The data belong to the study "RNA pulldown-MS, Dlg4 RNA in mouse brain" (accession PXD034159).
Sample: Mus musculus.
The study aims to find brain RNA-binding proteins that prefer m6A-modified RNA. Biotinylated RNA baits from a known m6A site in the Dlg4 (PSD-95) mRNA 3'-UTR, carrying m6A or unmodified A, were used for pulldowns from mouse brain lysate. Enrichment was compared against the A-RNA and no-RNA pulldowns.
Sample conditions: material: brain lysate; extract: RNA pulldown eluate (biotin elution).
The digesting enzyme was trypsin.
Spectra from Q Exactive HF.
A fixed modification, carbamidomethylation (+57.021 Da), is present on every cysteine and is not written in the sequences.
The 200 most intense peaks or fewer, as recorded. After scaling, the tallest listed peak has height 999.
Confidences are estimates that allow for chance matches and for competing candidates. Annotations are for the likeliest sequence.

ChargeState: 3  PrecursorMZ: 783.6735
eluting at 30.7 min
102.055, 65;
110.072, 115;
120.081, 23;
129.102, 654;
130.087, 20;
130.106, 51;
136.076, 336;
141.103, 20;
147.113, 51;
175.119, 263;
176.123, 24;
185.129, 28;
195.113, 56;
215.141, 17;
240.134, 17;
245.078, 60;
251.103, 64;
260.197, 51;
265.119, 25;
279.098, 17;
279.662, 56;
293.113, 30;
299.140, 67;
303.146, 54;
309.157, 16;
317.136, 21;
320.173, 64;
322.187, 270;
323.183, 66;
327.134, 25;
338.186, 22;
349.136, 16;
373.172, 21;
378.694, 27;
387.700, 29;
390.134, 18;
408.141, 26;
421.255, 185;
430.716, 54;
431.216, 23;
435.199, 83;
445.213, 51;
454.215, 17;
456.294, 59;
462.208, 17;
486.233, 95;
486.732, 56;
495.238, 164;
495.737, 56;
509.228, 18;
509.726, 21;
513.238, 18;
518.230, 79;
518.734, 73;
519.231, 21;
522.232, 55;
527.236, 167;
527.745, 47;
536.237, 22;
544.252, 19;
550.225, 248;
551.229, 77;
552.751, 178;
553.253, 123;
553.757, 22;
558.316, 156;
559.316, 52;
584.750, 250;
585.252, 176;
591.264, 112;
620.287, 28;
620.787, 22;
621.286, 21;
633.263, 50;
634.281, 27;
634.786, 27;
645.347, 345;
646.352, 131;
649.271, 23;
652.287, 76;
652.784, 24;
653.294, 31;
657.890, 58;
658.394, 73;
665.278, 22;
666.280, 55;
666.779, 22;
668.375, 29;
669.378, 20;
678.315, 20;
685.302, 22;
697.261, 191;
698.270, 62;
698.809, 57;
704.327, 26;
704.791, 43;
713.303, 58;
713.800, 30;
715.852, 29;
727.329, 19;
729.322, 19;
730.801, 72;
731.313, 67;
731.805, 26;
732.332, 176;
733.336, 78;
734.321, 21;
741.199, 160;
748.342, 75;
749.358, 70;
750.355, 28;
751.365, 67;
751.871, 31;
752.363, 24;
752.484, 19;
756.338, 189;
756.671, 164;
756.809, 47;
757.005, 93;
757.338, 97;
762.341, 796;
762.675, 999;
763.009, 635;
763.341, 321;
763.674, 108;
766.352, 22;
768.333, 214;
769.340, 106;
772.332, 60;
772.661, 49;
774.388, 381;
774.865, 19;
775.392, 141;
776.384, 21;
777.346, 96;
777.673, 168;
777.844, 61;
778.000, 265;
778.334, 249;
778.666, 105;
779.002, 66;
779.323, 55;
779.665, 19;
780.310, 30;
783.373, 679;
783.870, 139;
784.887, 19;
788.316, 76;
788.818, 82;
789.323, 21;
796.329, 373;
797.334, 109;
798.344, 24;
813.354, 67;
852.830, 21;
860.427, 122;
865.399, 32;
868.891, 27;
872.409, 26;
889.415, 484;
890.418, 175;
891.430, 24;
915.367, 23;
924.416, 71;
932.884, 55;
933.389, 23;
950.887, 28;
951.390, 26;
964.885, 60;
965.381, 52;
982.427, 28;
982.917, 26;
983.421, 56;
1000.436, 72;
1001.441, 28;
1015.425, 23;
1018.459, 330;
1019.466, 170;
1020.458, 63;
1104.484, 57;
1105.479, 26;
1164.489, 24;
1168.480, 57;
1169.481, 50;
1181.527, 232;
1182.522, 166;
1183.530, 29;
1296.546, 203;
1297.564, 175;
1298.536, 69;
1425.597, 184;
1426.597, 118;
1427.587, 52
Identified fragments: 175.119 y1 +R | 322.187 y2 +F | 421.255 y3 +V | 558.316 y4 +H | 279.662 y4^2+ | 645.347 y5 +S | 774.388 y6 +E | 387.700 y6^2+ | 889.415 y7 +D | 445.213 y7^2+ | 1018.459 y8 +E | 1181.527 y9 +Y | 591.264 y9^2+ | 1296.546 y10 +D | 1425.597 y11 +E | 713.303 y11^2+ | 777.346 y12^2+ +K | 1015.425 y16^2+ | 729.322 y17^3+ +R | 320.173 b2 +YR | 435.199 b3 +D | 550.225 b4 +D | 697.261 b5 +M(+15.99) | 349.136 b5^2+ | 796.329 b6 +V | 924.416 b7 +K | 527.236 b8^2+ +E | 584.750 b9^2+ +D | 666.280 b10^2+ +Y | 730.801 b11^2+ +E | 788.316 b12^2+ +D | 852.830 b13^2+ +E | 964.885 b15^2+ +SH | 378.694 y6-H2O^2+ | 1164.489 y9-NH3 | 704.791 y11-NH3^2+ | 768.333 y12-H2O^2+ | 983.421 y16-CH4SO^2+ | 303.146 b2-NH3 | 633.263 b5-CH4SO | 732.332 b6-CH4SO | 860.427 b7-CH4SO | 518.230 b8-H2O^2+ | 522.232 a4 | 762.341 parent-CH4SO^3+ | 777.673 parent-H2O^3+ | 778.000 parent-NH3^3+ | 245.078 int. ED | 251.103 int. DY-CO | 265.119 int. YE-CO | 279.098 int. DY | 293.113 int. YE | 373.172 int. KED | 408.141 int. EDY | 536.237 int. KEDY | 102.055 E immonium | 110.072 H immonium | 120.081 F immonium | 136.076 Y immonium | 176.123 y1 13C | 518.734 b8-H2O^2+ 13C | 519.231 b8-H2O^2+ 13C2 | 551.229 b4 13C | 559.316 y4 13C | 585.252 b9^2+ 13C | 646.352 y5 13C | 666.779 b10^2+ 13C | 698.270 b5 13C | 713.800 y11^2+ 13C | 733.336 b6-CH4SO 13C | 762.675 parent-CH4SO^3+ 13C | 763.009 parent-CH4SO^3+ 13C2 | 763.341 parent-CH4SO^3+ 13C3 | 775.392 y6 13C | 777.844 y12^2+ 13C | 778.334 parent-NH3^3+ 13C | 778.666 parent-NH3^3+ 13C2 | 779.002 parent-NH3^3+ 13C3 | 788.818 b12^2+ 13C | 789.323 b12^2+ 13C2 | 797.334 b6 13C | 798.344 b6 13C2 | 890.418 y7 13C | 965.381 b15^2+ 13C | 1019.466 y8 13C | 1182.522 y9 13C | 1183.530 y9 13C2 | 1426.597 y11 13C
Top hit: YRDDM(+15.99)VKEDYEDESHVFR [99%]
PTMs: oxidation on M5 | Elemental formula: C100H145N27O37S | Bonds covered: 17 of 17 | Protein: Intracellular hyaluronan-binding protein 4 (Habp4, Q9JKS5) | Position in protein: 328-345 | Species: Mus musculus | Neutral mass: 2347.999 Da | Order taken from the database: none